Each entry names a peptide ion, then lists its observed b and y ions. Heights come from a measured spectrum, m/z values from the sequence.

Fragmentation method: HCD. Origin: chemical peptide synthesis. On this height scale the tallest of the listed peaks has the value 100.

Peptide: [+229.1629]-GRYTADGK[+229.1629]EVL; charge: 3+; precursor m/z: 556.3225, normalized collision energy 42
132.102 (9) y1+, 222.150 (17) b2++, 231.170 (7) y2+, 287.192 (3) b1+,
303.682 (2) b3++, 354.206 (5) b4++, 389.724 (4) b5++, 443.293 (3) b2+,
447.238 (100) b6++, 475.748 (3) b7++, 707.404 (1) b4+, 718.899 (2) b9++,
774.492 (19) y5+, 778.441 (2) b5+, 889.519 (5) y6+, 893.468 (9) b6+,
950.489 (6) b7+, 960.556 (3) y7+, 1061.604 (2) y8+

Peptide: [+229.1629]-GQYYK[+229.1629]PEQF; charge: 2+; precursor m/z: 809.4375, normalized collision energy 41
166.086 (6) y1+, 287.192 (38) b1+, 294.145 (9) y2+, 415.250 (88) b2+,
520.240 (12) y4+, 549.821 (42) b5++, 578.314 (100) b3+, 662.869 (27) b7++,
726.898 (7) b8++, 741.377 (98) b4+, 877.498 (23) y5+, 1040.561 (13) y6+,
1098.635 (7) b5+, 1203.625 (7) y7+

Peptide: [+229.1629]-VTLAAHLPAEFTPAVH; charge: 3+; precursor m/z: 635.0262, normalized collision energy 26
156.077 (19) y1+, 255.145 (3) y2+, 411.755 (100) b6++, 423.235 (11) y4+,
468.297 (58) b7++, 484.745 (18) y9++, 516.824 (1) b8++, 524.283 (2) y5+,
541.287 (4) y10++, 552.342 (3) b9++, 614.407 (3) b4+, 616.864 (4) b10++,
671.351 (3) y6+, 685.445 (26) b5+, 690.398 (3) b11++, 740.922 (6) b12++,
800.394 (3) y7+, 822.503 (8) b6+, 824.967 (8) b14++, 871.431 (2) y8+,
874.501 (6) b15++, 935.588 (8) b7+, 968.484 (41) y9+, 1081.568 (2) y10+

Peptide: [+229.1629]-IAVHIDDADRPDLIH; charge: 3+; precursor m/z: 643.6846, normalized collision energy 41
156.077 (100) y1+, 269.161 (3) y2+, 325.713 (7) b4++, 343.254 (16) b1+,
382.255 (1) b5++, 414.291 (43) b2+, 439.768 (2) b6++, 497.282 (4) b7++,
513.360 (48) b3+, 590.314 (2) b9++, 594.325 (1) y5+, 650.419 (8) b4+,
668.365 (3) b10++, 750.426 (2) y6+, 763.503 (1) b5+, 774.404 (19) b12++,
830.946 (2) b13++, 878.530 (2) b6+, 936.490 (2) y8+, 993.557 (2) b7+,
1051.517 (1) y9+, 1166.544 (3) y10+, 1179.621 (2) b9+, 1279.628 (1) y11+

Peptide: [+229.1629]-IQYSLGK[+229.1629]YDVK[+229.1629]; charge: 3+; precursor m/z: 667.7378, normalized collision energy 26
343.254 (28) b1+, 376.276 (12) y1+, 471.313 (10) b2+, 475.344 (54) y2+,
555.850 (5) y5++, 584.361 (16) y6++, 590.371 (7) y3+, 624.889 (17) b7++,
634.376 (6) b3+, 684.419 (9) y8++, 706.421 (10) b8++, 753.434 (8) y4+,
763.935 (100) b9++, 765.950 (16) y9++, 813.469 (11) b10++, 829.980 (40) y10++,
834.492 (5) b5+, 891.514 (2) b6+

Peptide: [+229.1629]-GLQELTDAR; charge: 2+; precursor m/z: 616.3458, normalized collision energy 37
175.119 (16) y1+, 246.156 (100) y2+, 287.192 (7) b1+, 361.183 (1) y3+,
400.276 (9) b2+, 462.231 (1) y4+, 528.334 (11) b3+, 575.315 (5) y5+,
657.377 (26) b4+, 704.357 (2) y6+, 770.461 (9) b5+, 832.416 (3) y7+,
871.509 (5) b6+, 945.500 (2) y8+, 986.536 (41) b7+

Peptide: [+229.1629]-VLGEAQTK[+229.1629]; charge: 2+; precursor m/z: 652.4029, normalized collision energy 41
329.239 (100) b1+, 376.276 (69) y1+, 442.323 (37) b2+, 477.323 (42) y2+,
499.344 (15) b3+, 605.382 (19) y3+, 628.387 (59) b4+, 676.419 (28) y4+,
699.424 (47) b5+, 827.482 (31) b6+, 862.483 (48) y6+, 975.567 (49) y7+

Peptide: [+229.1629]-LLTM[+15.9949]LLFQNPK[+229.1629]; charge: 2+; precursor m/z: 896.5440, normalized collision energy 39
343.254 (52) b1+, 376.276 (16) y1+, 456.338 (30) b2+, 473.328 (100) y2+,
557.386 (21) b3+, 587.371 (20) y3+, 704.421 (7) b4+, 715.430 (11) y4+,
817.505 (7) b5+, 862.498 (14) y5+, 930.590 (6) b6+, 975.582 (7) y6+,
1077.658 (2) b7+, 1088.667 (3) y7+, 1205.717 (1) b8+, 1319.760 (2) b9+

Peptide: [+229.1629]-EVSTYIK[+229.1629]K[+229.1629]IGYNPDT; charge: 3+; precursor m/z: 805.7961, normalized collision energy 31
235.092 (11) y2+, 332.145 (100) y3+, 359.213 (58) b1+, 446.188 (16) y4+,
458.281 (26) b2+, 545.313 (11) b3+, 640.387 (32) b7++, 646.361 (21) b4+,
747.440 (21) y9++, 779.357 (5) y7+, 803.982 (16) y10++, 809.424 (21) b5+,
819.016 (53) b8++, 875.558 (42) b9++, 885.514 (5) y11++, 904.068 (16) b10++,
922.508 (11) b6+, 936.038 (5) y12++, 979.554 (16) y13++, 985.600 (21) b11++,
1029.088 (26) y14++, 1042.622 (74) b12++, 1136.615 (11) y8+

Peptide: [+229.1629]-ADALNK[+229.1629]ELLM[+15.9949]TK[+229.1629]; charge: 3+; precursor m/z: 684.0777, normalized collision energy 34
301.207 (12) b1+, 376.276 (38) y1+, 416.234 (62) b2+, 477.323 (25) y2+,
536.332 (25) b6++, 600.355 (12) b4+, 600.853 (75) b7++, 624.359 (12) y3+,
657.395 (100) b8++, 713.937 (50) b9++

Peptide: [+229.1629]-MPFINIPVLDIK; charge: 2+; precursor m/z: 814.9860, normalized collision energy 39
147.113 (22) y1+, 260.197 (30) y2+, 361.211 (40) b1+, 375.224 (10) y3+,
458.263 (2) b2+, 488.308 (10) y4+, 605.332 (36) b3+, 684.429 (18) y6+,
718.416 (28) b4+, 832.459 (100) b5+, 945.543 (51) b6+, 1141.664 (5) b8+,
1268.761 (3) y11+, 1369.775 (6) b10+

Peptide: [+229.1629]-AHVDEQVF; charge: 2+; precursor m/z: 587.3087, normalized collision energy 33
166.086 (5) y1+, 265.155 (6) y2+, 301.207 (2) b1+, 326.684 (29) b4++,
391.206 (34) b5++, 438.266 (13) b2+, 455.235 (100) b6++, 504.769 (7) b7++,
537.335 (11) b3+, 652.362 (11) b4+, 781.404 (19) b5+, 909.463 (14) b6+,
1008.531 (1) b7+